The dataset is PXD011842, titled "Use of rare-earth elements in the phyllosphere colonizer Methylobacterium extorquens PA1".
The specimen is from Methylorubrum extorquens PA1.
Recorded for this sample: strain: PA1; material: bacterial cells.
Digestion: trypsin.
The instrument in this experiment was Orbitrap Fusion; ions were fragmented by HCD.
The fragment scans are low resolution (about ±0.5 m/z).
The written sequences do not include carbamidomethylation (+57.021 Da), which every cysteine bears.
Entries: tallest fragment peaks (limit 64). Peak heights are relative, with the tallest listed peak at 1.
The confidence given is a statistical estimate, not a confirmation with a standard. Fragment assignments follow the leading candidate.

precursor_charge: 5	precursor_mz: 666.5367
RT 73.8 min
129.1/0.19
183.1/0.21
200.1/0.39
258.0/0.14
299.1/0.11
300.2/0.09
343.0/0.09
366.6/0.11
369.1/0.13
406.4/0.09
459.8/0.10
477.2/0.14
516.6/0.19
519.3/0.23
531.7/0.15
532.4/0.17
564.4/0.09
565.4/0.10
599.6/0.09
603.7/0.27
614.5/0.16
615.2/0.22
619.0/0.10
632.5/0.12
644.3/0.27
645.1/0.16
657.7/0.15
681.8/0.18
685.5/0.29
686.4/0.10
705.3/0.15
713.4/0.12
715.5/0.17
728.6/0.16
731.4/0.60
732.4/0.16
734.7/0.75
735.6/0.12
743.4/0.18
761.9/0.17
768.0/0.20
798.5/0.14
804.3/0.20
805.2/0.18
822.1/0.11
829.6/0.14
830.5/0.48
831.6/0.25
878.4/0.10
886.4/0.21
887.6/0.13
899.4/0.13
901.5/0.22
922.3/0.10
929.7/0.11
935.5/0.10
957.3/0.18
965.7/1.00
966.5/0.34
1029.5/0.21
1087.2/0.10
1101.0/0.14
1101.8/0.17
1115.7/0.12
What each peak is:
* 614.5 = y5
* 685.5 = y6
* 686.4 = y6 iso1
* 713.4 = b7-H2O
* 731.4 = b7
* 732.4 = b7 iso1
* 734.7 = y21+++
* 798.5 = y7
* 829.6 = y15++
* 830.5 = b8
* 831.6 = b8 iso1
* 886.4 = y16++
* 901.5 = b9
* 929.7 = y8
* 965.7 = y18++
* 1029.5 = b10
* 1101.0 = y21++
* 1115.7 = y10
Suggested sequence: KVASSEEVAQVGTISANGDKEIGEMIAHAMQK, probability 99%
PTMs: none | Monoisotopic mass: 3327.6439 Da | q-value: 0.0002 | Neutral mass: 3327.647 Da